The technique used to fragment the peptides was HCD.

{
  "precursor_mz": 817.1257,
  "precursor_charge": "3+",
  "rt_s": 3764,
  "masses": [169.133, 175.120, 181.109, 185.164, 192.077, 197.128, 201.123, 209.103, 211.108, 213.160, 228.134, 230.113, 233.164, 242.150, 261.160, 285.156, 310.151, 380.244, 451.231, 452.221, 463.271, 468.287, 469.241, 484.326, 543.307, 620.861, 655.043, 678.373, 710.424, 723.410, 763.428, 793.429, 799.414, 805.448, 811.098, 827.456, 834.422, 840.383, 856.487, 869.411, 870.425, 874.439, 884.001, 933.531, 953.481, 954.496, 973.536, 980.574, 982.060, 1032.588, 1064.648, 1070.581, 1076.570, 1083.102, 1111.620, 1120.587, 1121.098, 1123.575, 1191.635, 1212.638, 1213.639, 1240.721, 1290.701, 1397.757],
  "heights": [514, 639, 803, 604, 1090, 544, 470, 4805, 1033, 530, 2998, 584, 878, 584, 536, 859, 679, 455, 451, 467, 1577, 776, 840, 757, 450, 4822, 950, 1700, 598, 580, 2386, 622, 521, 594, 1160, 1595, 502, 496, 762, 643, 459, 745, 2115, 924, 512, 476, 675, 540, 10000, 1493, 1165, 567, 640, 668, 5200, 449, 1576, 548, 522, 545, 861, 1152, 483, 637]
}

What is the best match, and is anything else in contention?
1. VQGTTPVLQGLN[+0.9840]GAVFRPEVPLR (confident)

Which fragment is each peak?
169.13 → internal PV-CO
175.12 → y1
185.16 → internal VL-CO
197.13 → internal PV
211.11 → b2-NH3
213.16 → internal VL
228.13 → b2
242.15 → internal LQ
285.16 → b3
469.24 → b5-H2O
484.33 → y4
620.86 → y11²⁺
678.37 → y12²⁺
710.42 → y6
763.43 → y14²⁺
827.46 → y15²⁺
884.00 → y16²⁺
933.53 → y17²⁺
973.54 → y18-NH3²⁺
982.06 → y18²⁺
1032.59 → y19²⁺
1083.10 → y20²⁺
1111.62 → y21²⁺
1191.64 → b12-H2O
1240.72 → y11

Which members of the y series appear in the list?
y1, y4, y6, y11, y12, y14, y15, y16, y17, y18, y19, y20 and y21.

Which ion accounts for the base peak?
The peak at m/z 982.060 is assigned to y18²⁺, which represents the last 18 residues (PVLQGLNGAVFRPEVPLR), charge 2+.